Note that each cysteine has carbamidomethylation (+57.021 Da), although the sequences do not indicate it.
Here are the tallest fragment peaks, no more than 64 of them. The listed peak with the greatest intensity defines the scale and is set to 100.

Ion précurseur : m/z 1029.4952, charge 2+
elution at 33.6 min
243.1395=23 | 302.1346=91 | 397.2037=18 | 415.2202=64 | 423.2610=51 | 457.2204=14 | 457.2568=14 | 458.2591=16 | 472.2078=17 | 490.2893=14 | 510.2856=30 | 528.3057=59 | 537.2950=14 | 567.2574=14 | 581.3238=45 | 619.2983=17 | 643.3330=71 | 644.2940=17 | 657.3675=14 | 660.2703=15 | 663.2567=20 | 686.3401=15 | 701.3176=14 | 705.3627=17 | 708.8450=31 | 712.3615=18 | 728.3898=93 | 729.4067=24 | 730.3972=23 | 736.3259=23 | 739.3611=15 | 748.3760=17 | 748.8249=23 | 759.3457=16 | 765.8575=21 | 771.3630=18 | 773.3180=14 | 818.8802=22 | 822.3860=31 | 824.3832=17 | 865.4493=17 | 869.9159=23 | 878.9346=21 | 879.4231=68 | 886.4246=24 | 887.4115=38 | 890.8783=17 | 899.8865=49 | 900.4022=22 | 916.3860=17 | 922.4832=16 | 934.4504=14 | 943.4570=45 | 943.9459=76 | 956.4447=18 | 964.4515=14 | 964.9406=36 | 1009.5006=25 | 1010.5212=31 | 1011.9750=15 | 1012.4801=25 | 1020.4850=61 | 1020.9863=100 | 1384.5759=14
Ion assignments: 423.2610 is y3 +YIK, 581.3238 is y5 +GT, 728.3898 is y6 +F, 865.4493 is y7 +H, 922.4832 is y8 +G, 1009.5006 is y9 +S, 765.8575 is y13²⁺, 822.3860 is y14²⁺ +L, 878.9346 is y15²⁺ +L, 943.4570 is y16²⁺ +E, 302.1346 is b3 +TAE, 415.2202 is b4 +L, 528.3057 is b5 +L, 643.3330 is b6 +D, 886.4246 is b8 +NE, 899.8865 is b16²⁺, 956.4447 is b17²⁺ +I, 869.9159 is y15-H2O²⁺, 934.4504 is y16-H2O²⁺, 397.2037 is b4-H2O, 510.2856 is b5-H2O, 739.3611 is b7-H2O, 759.3457 is b14-NH3²⁺, 890.8783 is b16-H2O²⁺, 1020.4850 is prec-H2O²⁺, 1020.9863 is prec-NH3²⁺, 472.2078 is int LDNE
Plausible peptides:
  TAELLDNEYSGHFGTYIK	almost certain
Molecular formula: C93H136N22O31; Monoisotopic mass: 2056.9742 Da; Observed mass: 2056.976 Da; Order not shown by the fragments: T1-A2, N7-E8, G14-T15

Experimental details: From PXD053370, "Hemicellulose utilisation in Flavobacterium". The sample was prepared from Flavobacterium sp. F52. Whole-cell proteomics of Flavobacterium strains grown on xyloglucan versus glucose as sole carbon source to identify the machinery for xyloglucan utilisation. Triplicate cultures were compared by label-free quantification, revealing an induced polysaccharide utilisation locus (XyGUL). Recorded for this sample: strain: DSM2064 (UW101); material: whole cells; medium: minimal A medium with xyloglucan. Cleavage enzyme: trypsin. Source instrument: Orbitrap Fusion.